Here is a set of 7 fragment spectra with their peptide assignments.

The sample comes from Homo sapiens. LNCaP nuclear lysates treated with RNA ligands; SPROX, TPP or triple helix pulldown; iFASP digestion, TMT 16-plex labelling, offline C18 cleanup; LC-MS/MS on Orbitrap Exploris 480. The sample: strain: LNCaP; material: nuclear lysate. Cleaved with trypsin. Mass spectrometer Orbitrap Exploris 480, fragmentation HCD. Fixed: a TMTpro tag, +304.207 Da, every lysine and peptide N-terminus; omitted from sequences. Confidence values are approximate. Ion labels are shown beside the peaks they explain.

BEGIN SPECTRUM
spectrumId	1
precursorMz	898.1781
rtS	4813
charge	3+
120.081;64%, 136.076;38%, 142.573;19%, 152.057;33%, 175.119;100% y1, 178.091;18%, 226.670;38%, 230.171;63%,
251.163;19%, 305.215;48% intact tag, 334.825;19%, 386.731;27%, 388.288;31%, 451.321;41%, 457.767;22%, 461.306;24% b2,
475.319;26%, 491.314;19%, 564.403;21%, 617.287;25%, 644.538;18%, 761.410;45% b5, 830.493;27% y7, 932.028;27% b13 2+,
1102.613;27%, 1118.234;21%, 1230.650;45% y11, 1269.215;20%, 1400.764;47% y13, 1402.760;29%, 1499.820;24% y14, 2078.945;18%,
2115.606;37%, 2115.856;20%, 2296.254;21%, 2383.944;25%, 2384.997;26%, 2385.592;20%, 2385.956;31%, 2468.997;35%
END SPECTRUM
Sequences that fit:
1. GVNADKVGIEAAEMLLANLR, 0.90
Mods: only the fixed ones
Error: -4.2 ppm
Backbone bonds with an ion: 7 of 19
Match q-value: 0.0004
Protein: RNA 3'-terminal phosphate cyclase (RTCA, O00442)
Location: 267-286
Protein's organism: Homo sapiens

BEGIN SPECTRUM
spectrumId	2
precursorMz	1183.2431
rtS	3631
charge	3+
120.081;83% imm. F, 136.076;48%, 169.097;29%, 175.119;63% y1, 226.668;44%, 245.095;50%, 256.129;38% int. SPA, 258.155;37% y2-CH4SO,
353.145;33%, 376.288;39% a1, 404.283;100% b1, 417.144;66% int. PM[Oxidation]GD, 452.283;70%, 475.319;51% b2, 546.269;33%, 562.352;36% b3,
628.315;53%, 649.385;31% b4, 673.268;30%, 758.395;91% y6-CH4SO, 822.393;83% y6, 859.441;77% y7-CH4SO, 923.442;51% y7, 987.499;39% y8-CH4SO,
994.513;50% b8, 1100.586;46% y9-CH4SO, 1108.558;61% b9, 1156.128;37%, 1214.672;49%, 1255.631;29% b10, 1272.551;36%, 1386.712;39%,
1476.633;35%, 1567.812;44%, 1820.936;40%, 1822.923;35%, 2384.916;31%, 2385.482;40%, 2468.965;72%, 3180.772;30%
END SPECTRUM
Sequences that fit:
1. VASSSSGNNFLSGSPASPM[Oxidation]GDILQTPQFQM[Oxidation]R, 0.90
Mods: oxidation on M19 and oxidation on M30
Error: +0.9 ppm
Backbone bonds with an ion: 10 of 30
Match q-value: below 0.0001
Protein: Nuclear mitotic apparatus protein 1 (NUMA1, Q14980)
Location: 187-217
Protein's organism: Homo sapiens

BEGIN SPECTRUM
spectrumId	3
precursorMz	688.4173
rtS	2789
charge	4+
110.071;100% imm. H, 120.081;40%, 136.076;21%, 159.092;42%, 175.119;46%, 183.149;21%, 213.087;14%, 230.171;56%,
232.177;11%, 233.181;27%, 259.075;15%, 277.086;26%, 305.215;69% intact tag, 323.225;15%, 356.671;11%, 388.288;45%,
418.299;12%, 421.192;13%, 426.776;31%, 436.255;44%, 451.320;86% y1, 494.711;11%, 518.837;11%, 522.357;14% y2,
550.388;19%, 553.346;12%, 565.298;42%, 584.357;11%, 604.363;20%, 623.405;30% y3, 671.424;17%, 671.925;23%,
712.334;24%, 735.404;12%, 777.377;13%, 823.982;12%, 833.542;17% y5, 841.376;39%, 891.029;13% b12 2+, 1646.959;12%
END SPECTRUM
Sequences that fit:
1. SAGIKVIMVTGDHPITAK, 0.90
Mods: only the fixed ones
Error: +2.0 ppm
Backbone bonds with an ion: 5 of 17
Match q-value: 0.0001

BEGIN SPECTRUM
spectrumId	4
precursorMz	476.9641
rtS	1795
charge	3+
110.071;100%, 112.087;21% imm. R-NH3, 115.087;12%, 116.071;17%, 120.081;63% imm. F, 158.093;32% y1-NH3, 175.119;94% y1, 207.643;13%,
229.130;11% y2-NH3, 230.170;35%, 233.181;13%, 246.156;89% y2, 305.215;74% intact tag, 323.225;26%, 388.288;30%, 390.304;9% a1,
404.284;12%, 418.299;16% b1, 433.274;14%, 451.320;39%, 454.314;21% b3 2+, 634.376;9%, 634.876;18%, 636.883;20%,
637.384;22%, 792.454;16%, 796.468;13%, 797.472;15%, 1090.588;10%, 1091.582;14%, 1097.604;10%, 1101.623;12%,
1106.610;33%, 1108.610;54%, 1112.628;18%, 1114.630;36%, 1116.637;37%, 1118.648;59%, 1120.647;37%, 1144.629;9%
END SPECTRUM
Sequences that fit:
1. IGKFEAR, 0.98
Mods: only the fixed ones
Error: -2.9 ppm
Backbone bonds with an ion: 4 of 6
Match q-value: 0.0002
Protein: Eukaryotic translation initiation factor 3 subunit I (EIF3I, Q13347)
Location: 262-268
Protein's organism: Homo sapiens

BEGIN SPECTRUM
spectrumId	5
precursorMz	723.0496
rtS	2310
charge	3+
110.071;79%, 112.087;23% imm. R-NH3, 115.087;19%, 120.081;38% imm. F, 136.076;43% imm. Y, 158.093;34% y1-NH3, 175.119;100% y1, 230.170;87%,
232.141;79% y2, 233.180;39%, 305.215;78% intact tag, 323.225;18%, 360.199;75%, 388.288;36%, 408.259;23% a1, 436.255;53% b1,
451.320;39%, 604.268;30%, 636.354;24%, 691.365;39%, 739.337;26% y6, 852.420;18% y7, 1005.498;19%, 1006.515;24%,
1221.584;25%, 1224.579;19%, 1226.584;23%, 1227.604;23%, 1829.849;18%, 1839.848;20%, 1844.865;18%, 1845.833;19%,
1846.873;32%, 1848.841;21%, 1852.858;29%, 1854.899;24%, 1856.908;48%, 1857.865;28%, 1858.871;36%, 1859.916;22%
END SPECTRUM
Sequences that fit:
1. MFNGEKINYTEGR, 0.90
Mods: only the fixed ones
Error: -5.5 ppm
Backbone bonds with an ion: 5 of 12
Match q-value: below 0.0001
Protein: Glucose-6-phosphate isomerase (GPI, P06744)
Location: 84-96
Protein's organism: Homo sapiens

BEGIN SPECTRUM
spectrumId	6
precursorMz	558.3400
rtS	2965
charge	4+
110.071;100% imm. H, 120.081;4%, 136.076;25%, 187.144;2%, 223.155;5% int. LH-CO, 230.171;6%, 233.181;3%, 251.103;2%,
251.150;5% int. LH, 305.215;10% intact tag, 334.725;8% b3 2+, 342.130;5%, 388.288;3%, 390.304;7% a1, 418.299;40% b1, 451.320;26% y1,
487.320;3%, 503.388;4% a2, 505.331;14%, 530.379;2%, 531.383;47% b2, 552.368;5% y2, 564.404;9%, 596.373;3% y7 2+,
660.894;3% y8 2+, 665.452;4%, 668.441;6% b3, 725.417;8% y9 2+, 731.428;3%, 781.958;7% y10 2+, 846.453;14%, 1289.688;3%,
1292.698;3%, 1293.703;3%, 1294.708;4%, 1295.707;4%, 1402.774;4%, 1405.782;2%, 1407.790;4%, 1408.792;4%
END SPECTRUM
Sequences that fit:
1. LLHIEELRELQTK, 0.98
Mods: only the fixed ones
Error: -1.5 ppm
Backbone bonds with an ion: 8 of 12
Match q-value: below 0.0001
Protein: RNA transcription, translation and transport factor protein (RTRAF, Q9Y224)
Location: 206-218
Protein's organism: Homo sapiens

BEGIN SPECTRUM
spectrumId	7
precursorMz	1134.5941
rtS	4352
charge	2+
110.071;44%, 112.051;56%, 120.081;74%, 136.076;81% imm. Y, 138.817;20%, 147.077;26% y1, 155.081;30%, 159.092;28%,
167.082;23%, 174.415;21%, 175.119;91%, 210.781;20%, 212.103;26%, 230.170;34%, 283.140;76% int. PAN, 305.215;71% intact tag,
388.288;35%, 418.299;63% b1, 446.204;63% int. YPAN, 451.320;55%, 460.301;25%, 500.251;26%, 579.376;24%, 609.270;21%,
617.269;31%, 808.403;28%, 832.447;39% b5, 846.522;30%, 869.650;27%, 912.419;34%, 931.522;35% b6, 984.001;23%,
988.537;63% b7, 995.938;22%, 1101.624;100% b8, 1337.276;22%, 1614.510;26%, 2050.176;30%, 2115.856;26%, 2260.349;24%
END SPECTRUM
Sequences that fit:
1. LDNGQVGLYPANYVEAIQ, 0.90
Mods: only the fixed ones
Error: -1.0 ppm
Backbone bonds with an ion: 6 of 17
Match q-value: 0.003
Protein: Protein kinase C and casein kinase substrate in neurons protein 2 (PACSIN2, Q9UNF0)
Location: 469-486
Protein's organism: Homo sapiens